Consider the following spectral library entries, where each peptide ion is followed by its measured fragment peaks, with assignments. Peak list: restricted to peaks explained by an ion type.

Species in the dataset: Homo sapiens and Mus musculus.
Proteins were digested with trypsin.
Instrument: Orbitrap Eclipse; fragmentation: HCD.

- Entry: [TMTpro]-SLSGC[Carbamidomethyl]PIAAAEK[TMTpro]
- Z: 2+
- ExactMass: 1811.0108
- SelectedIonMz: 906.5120
Ion m/z	Abund	annotation
282.181	18	internal PIA
305.214	60	cleaved tag
364.252	10	a1
392.247	56	b1
451.320	100	y1
487.322	8	b2-H2O
505.330	24	b2
580.363	25	y2
592.362	18	b3
649.385	27	b4
651.400	23	y3
722.436	19	y4
781.419	32	a5
793.473	17	y5
809.415	53	b5
991.555	12	a7
992.554	13	a7 13C
1003.614	14	y7
1004.613	16	y7 13C
1019.550	24	b7
1090.589	14	b8
1091.591	16	b8 13C
Reliability: 0.99

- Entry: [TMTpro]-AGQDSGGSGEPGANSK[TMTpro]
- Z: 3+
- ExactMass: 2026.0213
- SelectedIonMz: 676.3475
Ion m/z	Abund	annotation
145.061	13	internal SG
155.081	49	internal PG
184.072	11	internal NS-H2O
187.071	18	internal GE
202.082	13	internal NS
226.119	35	internal PGA
256.093	6	internal SGE-H2O
274.103	7	internal SGE
305.214	26	cleaved tag
340.162	20	internal PGAN
348.257	12	a1
376.252	71	b1
427.194	7	internal PGANS
430.251	10	y6-H2O++
430.744	15	y6-NH3++
433.273	29	b2
439.257	90	y6++
451.320	66	y1
520.342	7	y2-H2O
533.337	12	a3
538.352	87	y2
561.332	55	b3
635.368	20	y3-NH3
652.395	74	y3
723.432	31	y4
735.396	6	a5
745.380	6	b5-H2O
763.390	35	b5
763.428	8	y5-NH3
780.453	67	y5
802.401	9	b6-H2O
820.412	33	b6
860.479	12	y6-NH3
877.434	32	b7
877.505	100	y6
936.470	11	a8
946.453	11	b8-H2O
964.465	24	b8
1003.475	10	b9-H2O
1021.486	28	b9
1122.534	35	a10
1132.517	7	b10-H2O
1150.528	60	b10
Reliability: 0.99